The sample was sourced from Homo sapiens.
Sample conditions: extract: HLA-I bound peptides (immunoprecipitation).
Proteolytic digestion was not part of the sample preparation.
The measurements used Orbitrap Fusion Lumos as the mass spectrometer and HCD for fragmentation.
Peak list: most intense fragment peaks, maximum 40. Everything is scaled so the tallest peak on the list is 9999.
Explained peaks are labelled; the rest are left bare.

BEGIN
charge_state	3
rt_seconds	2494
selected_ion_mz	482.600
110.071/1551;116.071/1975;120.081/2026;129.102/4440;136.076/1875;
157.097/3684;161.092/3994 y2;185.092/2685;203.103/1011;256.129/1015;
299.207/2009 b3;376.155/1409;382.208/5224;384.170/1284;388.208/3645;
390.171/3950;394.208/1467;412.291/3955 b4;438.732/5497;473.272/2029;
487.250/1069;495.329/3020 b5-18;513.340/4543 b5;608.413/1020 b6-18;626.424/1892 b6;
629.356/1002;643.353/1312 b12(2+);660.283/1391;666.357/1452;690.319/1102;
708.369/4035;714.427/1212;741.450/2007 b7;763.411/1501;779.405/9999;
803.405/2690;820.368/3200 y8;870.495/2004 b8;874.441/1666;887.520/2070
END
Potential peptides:
- KAVLTIDEKGTEAA [firm]
PTMs: none
Formula: C62H108N16O23
Calculated mass: 1444.7773 Da
Explained intensity: 28%
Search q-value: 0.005
Protein's organism: Homo sapiens
Order not shown by the fragments: K1-V3, K9-E12